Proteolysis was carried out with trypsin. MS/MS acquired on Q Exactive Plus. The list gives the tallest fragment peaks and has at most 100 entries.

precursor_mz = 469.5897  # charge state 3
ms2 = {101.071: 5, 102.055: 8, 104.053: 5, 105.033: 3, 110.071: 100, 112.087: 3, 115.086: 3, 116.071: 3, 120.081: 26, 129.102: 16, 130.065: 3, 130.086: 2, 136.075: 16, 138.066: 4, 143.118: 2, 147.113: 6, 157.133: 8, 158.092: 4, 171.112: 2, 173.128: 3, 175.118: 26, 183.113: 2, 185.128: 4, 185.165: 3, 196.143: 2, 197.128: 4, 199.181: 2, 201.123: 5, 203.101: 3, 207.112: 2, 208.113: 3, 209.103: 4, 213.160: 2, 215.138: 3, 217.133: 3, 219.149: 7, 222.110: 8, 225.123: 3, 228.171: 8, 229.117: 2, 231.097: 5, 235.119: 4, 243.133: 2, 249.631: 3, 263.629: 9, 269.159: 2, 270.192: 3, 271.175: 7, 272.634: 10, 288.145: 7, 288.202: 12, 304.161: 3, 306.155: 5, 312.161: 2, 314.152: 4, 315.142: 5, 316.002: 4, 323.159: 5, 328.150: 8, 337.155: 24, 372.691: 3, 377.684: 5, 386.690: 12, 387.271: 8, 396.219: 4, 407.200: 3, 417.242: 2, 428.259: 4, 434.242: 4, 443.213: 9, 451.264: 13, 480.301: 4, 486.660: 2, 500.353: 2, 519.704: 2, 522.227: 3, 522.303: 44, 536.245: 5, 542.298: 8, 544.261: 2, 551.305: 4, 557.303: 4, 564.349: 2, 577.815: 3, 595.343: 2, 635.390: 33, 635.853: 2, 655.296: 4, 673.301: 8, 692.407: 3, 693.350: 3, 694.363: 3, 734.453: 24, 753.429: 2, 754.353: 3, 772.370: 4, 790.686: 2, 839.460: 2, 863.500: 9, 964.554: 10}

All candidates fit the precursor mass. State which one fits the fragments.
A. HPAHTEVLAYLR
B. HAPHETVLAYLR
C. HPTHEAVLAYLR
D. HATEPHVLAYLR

Candidate A.

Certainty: confident
Assignments:
110.071,imm(H)
522.303,y4
635.390,y5
175.118,y1
337.155,b6(2+)
734.453,y6
136.075,imm(Y)
451.264,y3
386.690,b7(2+)
288.202,y2
272.634,b5(2+)
863.500,y7
443.213,b4
263.629,b5-H2O(2+)
157.133,int. LA-CO
328.150,b6-H2O(2+)
542.298,y9-H2O(2+)
673.301,b6
102.055,imm(E)
222.110,b4(2+)
288.145,b3-H2O
271.175,y2-NH3
536.245,int. PAHTE
231.097,int. TE
377.684,b7-H2O(2+)
306.155,b3
201.123,int. EV-CO
185.128,int. LA
235.119,b2
434.242,y3-NH3
551.305,y9(2+)
209.103,int. AH
772.370,b7
655.296,b6-H2O
158.092,y1-NH3
185.165,int. VL-CO
112.087,imm(R-NH3)
577.815,y10-H2O(2+)
407.200,int. PAHT
203.101,int. TE-CO
270.192,y2-H2O
544.261,b5
213.160,int. VL
229.117,int. EV